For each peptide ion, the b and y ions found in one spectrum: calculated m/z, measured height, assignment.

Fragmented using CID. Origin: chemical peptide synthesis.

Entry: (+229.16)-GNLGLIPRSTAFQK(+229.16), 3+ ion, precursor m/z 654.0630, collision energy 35
287.192,6.0 [b(1)] 326.205,1.0 [y(3)^2+] 376.276,41.0 [y(1)] 401.235,23.0 [b(2)] 504.334,29.0 [y(2)]
514.319,17.0 [b(3)] 525.835,38.0 [b(8)^2+] 569.351,9.0 [b(9)^2+] 571.340,38.0 [b(4)] 582.340,31.0 [y(8)^2+]
619.875,9.0 [b(10)^2+] 638.882,14.0 [y(9)^2+] 684.424,87.0 [b(5)] 695.424,8.0 [y(10)^2+] 722.440,26.0 [y(4)]
723.935,44.0 [y(11)^2+] 728.927,14.0 [b(12)^2+] 780.477,22.0 [y(12)^2+] 792.957,41.0 [b(13)^2+] 797.508,100.0 [b(6)]
823.488,20.0 [y(5)] 837.499,22.0 [y(13)^2+] 894.561,23.0 [b(7)] 910.520,40.0 [y(6)] 1050.662,3.0 [b(8)]
1163.673,7.0 [y(8)] 1309.779,1.0 [b(11)] 1456.847,3.0 [b(12)] 1584.906,2.0 [b(13)]

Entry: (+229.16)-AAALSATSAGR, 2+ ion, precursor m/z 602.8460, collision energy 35
175.119,7.0 [y(1)] 232.140,2.0 [y(2)] 301.207,63.0 [b(1)] 303.178,5.0 [y(3)] 372.244,64.0 [b(2)]
381.709,1.0 [y(8)^2+] 390.210,14.0 [y(4)] 443.282,89.0 [b(3)] 491.257,14.0 [y(5)] 556.366,72.0 [b(4)]
562.294,22.0 [y(6)] 643.398,48.0 [b(5)] 649.326,72.0 [y(7)] 714.435,38.0 [b(6)] 762.410,60.0 [y(8)]
815.482,36.0 [b(7)] 833.448,72.0 [y(9)] 902.514,13.0 [b(8)] 904.485,100.0 [y(10)] 973.552,9.0 [b(9)]
1030.573,26.0 [b(10)]

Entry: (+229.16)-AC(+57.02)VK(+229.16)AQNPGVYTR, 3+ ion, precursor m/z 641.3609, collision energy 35
269.653,1.0 [y(4)^2+] 276.167,2.0 [y(2)] 301.207,7.0 [b(1)] 403.711,1.0 [y(7)^2+] 439.230,3.0 [y(3)]
459.286,23.0 [b(4)^2+] 461.238,5.0 [b(2)] 494.804,14.0 [b(5)^2+] 503.259,4.0 [y(9)^2+] 538.298,3.0 [y(4)]
558.834,37.0 [b(6)^2+] 560.306,11.0 [b(3)] 595.320,5.0 [y(5)] 615.855,100.0 [b(7)^2+] 664.381,3.0 [b(8)^2+]
681.888,15.0 [y(10)^2+] 692.373,46.0 [y(6)] 692.892,22.0 [b(9)^2+] 731.422,11.0 [y(11)^2+] 742.426,44.0 [b(10)^2+]
806.416,14.0 [y(7)] 811.438,28.0 [y(12)^2+] 823.958,11.0 [b(11)^2+] 874.482,26.0 [b(12)^2+] 934.474,4.0 [y(8)]
988.601,3.0 [b(5)] 1005.511,8.0 [y(9)] 1116.660,1.0 [b(6)] 1230.703,2.0 [b(7)]

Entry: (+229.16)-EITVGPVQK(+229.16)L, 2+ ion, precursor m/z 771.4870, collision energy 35
359.213,29.2 [b(1)] 435.784,2.8 [y(6)^2+] 472.297,29.2 [b(2)] 485.318,2.8 [y(7)^2+] 489.360,15.3 [y(2)]
535.842,2.8 [y(8)^2+] 573.345,36.1 [b(3)] 592.384,5.6 [y(9)^2+] 617.418,22.2 [y(3)] 672.413,43.1 [b(4)]
705.940,94.4 [b(9)^2+] 716.487,27.8 [y(4)] 729.434,61.1 [b(5)] 813.540,40.3 [y(5)] 826.487,6.9 [b(6)]
870.561,100.0 [y(6)] 925.556,16.7 [b(7)] 969.629,26.4 [y(7)] 1053.614,9.7 [b(8)] 1070.677,47.2 [y(8)]
1183.761,18.1 [y(9)]

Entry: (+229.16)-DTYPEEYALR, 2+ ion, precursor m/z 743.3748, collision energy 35
288.203,2.0 [y(2)] 345.197,38.0 [b(1)] 359.240,3.0 [y(3)] 446.245,34.0 [b(2)] 522.303,92.0 [y(4)]
609.308,88.0 [b(3)] 651.346,72.0 [y(5)] 706.361,3.0 [b(4)] 780.389,3.0 [y(6)] 835.404,63.0 [b(5)]
877.441,88.0 [y(7)] 964.446,100.0 [b(6)] 1040.505,33.0 [y(8)] 1127.509,18.0 [b(7)] 1141.552,62.0 [y(9)]
1198.547,42.0 [b(8)] 1311.631,36.0 [b(9)]

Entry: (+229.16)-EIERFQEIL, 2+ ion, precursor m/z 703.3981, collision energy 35
245.186,1.0 [y(2)] 359.213,9.0 [b(1)] 379.224,7.0 [b(4)^2+] 452.758,3.0 [b(5)^2+] 472.297,9.0 [b(2)]
502.287,5.0 [y(4)] 516.787,14.0 [b(6)^2+] 524.295,2.0 [y(8)^2+] 581.309,100.0 [b(7)^2+] 601.339,17.0 [b(3)]
637.851,94.0 [b(8)^2+] 649.356,1.0 [y(5)] 757.441,4.0 [b(4)] 805.457,12.0 [y(6)] 904.509,2.0 [b(5)]
934.499,6.0 [y(7)] 1032.568,2.0 [b(6)] 1047.583,14.0 [y(8)] 1161.610,6.0 [b(7)]

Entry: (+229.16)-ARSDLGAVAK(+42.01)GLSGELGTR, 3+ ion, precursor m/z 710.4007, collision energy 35
229.158,1.0 [b(2)^2+] 272.674,3.0 [b(3)^2+] 276.167,1.0 [y(2)] 301.207,2.0 [b(1)] 330.187,36.0 [b(4)^2+]
333.188,6.0 [y(3)] 386.729,2.0 [b(5)^2+] 415.240,6.0 [b(6)^2+] 446.272,24.0 [y(4)] 450.759,26.0 [b(7)^2+]
457.308,1.0 [b(2)] 500.293,48.0 [b(8)^2+] 530.293,8.0 [y(10)^2+] 535.811,35.0 [b(9)^2+] 544.340,3.0 [b(3)]
565.812,3.0 [y(11)^2+] 575.315,5.0 [y(5)] 615.346,1.0 [y(12)^2+] 620.864,100.0 [b(10)^2+] 632.336,34.0 [y(6)]
649.375,92.0 [b(11)^2+] 650.865,14.0 [y(13)^2+] 659.367,9.0 [b(4)] 679.375,3.0 [y(14)^2+] 719.368,45.0 [y(7)]
735.917,2.0 [y(15)^2+] 749.433,31.0 [b(13)^2+] 772.451,4.0 [b(5)] 777.944,7.0 [b(14)^2+] 793.431,1.0 [y(16)^2+]
829.473,5.0 [b(6)] 832.452,23.0 [y(8)] 842.465,36.0 [b(15)^2+] 889.474,99.0 [y(9)] 899.007,16.0 [b(16)^2+]
900.510,16.0 [b(7)] 914.997,2.0 [y(18)^2+] 927.518,4.0 [b(17)^2+] 978.042,7.0 [b(18)^2+] 999.578,18.0 [b(8)]
1059.579,23.0 [y(10)] 1070.616,14.0 [b(9)] 1130.616,21.0 [y(11)] 1229.685,2.0 [y(12)] 1240.721,4.0 [b(10)]
1297.743,3.0 [b(11)] 1357.743,1.0 [y(14)]